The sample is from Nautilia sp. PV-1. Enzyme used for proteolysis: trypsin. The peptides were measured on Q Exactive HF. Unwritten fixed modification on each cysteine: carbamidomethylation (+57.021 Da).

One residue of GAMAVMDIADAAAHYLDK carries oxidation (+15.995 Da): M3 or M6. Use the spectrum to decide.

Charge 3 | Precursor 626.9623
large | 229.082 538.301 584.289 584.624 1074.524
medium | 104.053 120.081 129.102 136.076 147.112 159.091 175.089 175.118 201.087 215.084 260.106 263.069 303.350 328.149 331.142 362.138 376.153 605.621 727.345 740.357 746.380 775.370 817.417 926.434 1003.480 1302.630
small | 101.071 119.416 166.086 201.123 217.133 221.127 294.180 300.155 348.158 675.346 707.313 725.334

b3 at 260.106, b4 at 331.142 and y13^2 at 725.334 will fit M6 but will not fit M3. The site is M6, that is, GAMAVM(+15.99)DIADAAAHYLDK.

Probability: 99%
Labelled peaks: a2 (101.071); imm M (104.053); y1-H2O (129.102); imm Y (136.076); y1 (147.112); b3 (260.106); internal DIA (300.155); b4 (331.142); internal VM(+15.99)D (362.138); internal M(+15.99)DI (376.153); y5 (675.346); y13^2 (725.334); y6 (746.380); y7 (817.417); y9 (1003.480); y10 (1074.524); y12 (1302.630)